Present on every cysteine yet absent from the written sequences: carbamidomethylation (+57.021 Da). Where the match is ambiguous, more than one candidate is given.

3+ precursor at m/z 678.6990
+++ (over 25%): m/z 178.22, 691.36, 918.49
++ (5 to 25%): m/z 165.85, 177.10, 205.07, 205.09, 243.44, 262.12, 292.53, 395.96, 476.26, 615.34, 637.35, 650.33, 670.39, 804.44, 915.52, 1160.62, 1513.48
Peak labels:
ion	m/z
a2+	177.10
b2+	205.09
b3+	262.12
y4+	476.26
y10++	637.35
y6+	691.36
y7+	804.44
y16++	915.52
y8+	918.49
y9+	1160.62
Leading candidate: GFGIGSEILK[GG]NLSQVAMR (probable)
Modifications: a diglycine remnant of ubiquitin on K10
Theoretical neutral mass: 2033.0728 Da
Precursor mass error: +1.2 ppm
Share of listed intensity explained: 49%
Backbone bonds with an ion: 8 of 17
Source protein: Diamine acetyltransferase 1 (SAT1, P21673)
Protein positions: 102-119

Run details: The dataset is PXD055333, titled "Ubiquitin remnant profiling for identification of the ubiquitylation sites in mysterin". Species sampled: Homo sapiens. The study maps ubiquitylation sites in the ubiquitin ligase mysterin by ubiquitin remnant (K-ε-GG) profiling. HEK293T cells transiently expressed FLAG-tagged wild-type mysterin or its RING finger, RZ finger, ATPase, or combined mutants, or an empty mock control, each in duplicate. Sample details: strain: HEK293T; material: cells; genotype: mysterin wild type overexpression; extract: K-ε-GG ubiquitin remnant peptide enrichment. The proteins underwent trypsin digestion. Instrument and fragmentation method: Orbitrap Fusion Lumos, HCD.